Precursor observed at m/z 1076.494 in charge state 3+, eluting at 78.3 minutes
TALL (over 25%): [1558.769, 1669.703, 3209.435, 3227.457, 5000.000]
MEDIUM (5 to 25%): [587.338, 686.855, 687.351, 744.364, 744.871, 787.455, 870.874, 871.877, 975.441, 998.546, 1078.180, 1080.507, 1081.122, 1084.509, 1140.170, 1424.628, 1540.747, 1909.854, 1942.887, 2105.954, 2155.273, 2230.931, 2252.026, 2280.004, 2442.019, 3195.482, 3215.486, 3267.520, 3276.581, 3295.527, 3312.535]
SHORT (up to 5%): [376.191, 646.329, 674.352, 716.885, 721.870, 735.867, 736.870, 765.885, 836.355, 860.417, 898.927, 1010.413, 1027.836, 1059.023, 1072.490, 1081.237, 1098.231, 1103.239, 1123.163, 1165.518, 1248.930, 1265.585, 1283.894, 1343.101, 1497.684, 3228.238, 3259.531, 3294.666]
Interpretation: RGPLYSLPNPNYDAPDGDYFDTTNYFSK (fairly confident)
Chemical formula: C147H203N35O48
Bond coverage: 12 of 27
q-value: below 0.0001
Neutral mass: 3226.460 Da
Peak assignments:
y7: 860.417
y8: 975.441
y14: 1669.703
y15++: 870.874
b5: 587.338
b6: 674.352
b7: 787.455
b9: 998.546
b12++: 686.855
b13++: 744.364
b14: 1558.769
b18: 1942.887
b19: 2105.954
b26++: 1497.684
b13-NH3++: 735.867
b14-H2O: 1540.747
prec: 3227.457
b12++ M+1: 687.351
b13++ M+1: 744.871

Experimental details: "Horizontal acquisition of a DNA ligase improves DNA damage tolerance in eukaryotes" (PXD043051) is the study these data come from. Sample origin: Adineta vaga. Experimental condition: material: whole animal soluble protein extract. Peptides were produced with trypsin as the protease. Note that the instrument was timsTOF Pro.